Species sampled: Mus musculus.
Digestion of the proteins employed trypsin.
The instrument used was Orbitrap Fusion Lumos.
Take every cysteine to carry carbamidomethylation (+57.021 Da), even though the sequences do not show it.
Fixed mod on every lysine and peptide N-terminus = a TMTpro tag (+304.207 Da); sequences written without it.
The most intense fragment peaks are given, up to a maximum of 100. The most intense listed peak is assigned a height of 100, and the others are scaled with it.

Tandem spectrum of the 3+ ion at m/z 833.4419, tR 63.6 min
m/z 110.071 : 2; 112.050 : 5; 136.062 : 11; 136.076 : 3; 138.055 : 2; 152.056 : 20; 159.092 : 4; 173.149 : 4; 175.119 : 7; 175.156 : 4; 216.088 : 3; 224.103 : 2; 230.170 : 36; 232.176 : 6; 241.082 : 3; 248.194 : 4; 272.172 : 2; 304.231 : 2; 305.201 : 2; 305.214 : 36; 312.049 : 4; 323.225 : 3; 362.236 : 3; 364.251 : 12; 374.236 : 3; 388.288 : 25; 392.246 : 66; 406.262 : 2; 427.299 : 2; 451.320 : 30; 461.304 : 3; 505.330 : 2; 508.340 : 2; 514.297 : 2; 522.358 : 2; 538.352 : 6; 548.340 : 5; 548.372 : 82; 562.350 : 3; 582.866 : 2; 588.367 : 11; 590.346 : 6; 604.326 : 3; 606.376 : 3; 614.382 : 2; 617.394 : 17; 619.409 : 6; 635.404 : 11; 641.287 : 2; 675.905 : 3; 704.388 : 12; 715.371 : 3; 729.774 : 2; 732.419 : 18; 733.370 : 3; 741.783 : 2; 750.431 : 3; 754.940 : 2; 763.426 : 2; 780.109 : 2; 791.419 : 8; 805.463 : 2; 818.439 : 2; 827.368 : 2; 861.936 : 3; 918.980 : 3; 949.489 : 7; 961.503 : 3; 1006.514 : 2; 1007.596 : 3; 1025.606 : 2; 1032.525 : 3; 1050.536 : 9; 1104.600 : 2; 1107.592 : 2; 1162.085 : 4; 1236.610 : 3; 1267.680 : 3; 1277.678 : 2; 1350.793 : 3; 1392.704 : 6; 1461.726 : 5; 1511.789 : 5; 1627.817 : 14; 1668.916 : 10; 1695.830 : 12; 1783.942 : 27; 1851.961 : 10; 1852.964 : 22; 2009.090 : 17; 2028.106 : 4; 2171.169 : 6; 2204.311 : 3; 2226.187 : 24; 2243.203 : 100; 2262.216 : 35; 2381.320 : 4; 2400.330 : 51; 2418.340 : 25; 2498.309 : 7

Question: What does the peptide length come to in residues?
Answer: It contains 14 residues.

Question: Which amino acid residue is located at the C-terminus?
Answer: K (lysine).

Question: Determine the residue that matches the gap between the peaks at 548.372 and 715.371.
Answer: That is a gap of 166.999, so it matches serine (S) with phosphorylation (residue mass 166.998).

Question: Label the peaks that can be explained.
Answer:
y1 +K	451.320
y2 +P	548.372
y3 +S[Phospho]	715.371
b1 +S	392.246
b3 +PT	590.346
b4 +N	704.388
b5 +S	791.419
b7 +TG	949.489
b8 +T	1050.536
b9 +W	1236.610
b10 +K	1668.916
b11 +D	1783.942
y3-H3PO4	617.394
y4-H3PO4	732.419
y5-H3PO4++	582.866
y6-H3PO4	1350.793
y6-H3PO4++	675.905
y8-H3PO4++	754.940
y9-H3PO4++	805.463
y13-H3PO4	2009.090
b8-H2O	1032.525
b12-H3PO4	1852.964
a1	364.251
a2	461.304
a3	562.350
a5	763.426
p	2498.309
imm. W	159.092
whole tag	305.214

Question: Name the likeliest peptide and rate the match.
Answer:
1. SPTNSTGTWKDS[Phospho]PK: very high, 99%

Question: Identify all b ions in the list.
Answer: b1, b3, b4, b5, b7, b8, b9, b10 and b11.

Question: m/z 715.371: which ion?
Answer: That's y3 at m/z 715.371, in other words the last 3 residues (SPK), charge 1+.

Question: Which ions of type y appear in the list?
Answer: y1, y2 and y3.